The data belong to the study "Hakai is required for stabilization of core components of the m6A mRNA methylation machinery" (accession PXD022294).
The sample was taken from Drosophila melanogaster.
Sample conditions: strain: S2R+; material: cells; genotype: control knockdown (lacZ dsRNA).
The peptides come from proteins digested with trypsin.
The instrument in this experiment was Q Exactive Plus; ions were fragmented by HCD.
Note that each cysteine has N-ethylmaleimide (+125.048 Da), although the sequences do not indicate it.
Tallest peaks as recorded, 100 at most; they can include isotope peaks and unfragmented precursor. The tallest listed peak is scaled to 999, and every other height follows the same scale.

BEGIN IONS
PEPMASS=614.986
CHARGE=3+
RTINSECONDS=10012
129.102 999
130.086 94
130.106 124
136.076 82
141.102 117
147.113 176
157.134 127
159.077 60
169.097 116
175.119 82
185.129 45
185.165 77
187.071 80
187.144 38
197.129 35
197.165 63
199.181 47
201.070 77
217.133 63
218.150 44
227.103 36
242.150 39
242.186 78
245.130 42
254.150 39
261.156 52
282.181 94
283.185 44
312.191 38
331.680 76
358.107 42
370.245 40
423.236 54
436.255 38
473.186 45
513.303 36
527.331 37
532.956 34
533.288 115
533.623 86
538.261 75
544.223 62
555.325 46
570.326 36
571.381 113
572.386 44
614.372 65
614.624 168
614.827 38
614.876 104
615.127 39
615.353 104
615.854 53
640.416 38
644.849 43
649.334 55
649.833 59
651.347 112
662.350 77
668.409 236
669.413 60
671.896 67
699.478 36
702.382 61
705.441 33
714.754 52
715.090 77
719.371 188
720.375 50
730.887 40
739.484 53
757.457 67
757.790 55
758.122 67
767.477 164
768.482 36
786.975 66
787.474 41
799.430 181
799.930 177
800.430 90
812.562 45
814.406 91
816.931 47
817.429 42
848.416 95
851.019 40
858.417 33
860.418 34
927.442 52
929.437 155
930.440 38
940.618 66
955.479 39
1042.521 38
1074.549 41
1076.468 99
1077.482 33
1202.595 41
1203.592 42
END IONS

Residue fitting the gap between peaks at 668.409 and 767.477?
Spacing 99.068 -> valine (V), residue mass 99.068.

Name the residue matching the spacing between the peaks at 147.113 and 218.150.
That is a gap of 71.037, so it matches alanine (A) (residue mass 71.037).

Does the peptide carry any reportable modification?
Modifications to report: none.

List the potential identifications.
GLREVLVCEGPEAFAK 99%

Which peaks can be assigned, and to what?
147.113 y1, 218.150 y2, 436.255 y4, 662.350 y6, 331.680 y6++, 719.371 y7, 848.416 y8, 1076.468 y9, 555.325 b5, 668.409 b6, 767.477 b7, 129.102 y1-H2O, 130.086 y1-NH3, 527.331 a5, 640.416 a6, 739.484 a7, 130.106 y1-H2O 13C, 669.413 b6 13C, 720.375 y7 13C, 768.482 b7 13C
Another precursor seems to contribute: ALKAEQIKYENLLQLKPTILK, 4+, precursor 614.37. Ions: 185.129 b2, 513.303 b5, 571.381 y5, 699.478 y6, 812.562 y7, 940.618 y8